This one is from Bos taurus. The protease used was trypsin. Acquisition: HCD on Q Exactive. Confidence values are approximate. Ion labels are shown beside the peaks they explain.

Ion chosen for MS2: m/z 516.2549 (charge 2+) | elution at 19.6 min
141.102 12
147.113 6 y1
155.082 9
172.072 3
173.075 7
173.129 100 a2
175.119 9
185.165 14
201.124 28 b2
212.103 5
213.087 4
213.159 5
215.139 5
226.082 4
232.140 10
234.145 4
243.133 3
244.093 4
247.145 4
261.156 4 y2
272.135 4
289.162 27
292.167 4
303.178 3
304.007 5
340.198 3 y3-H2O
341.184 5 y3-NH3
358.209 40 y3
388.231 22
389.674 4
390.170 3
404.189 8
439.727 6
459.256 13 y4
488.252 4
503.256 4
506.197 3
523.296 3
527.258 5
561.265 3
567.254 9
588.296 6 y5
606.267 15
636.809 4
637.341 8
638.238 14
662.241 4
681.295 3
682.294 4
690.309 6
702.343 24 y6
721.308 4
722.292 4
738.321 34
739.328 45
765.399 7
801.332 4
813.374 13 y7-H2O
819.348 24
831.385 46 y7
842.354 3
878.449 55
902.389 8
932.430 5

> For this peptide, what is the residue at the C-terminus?
Lysine [K].

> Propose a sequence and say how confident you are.
* SLENETPNK | 99%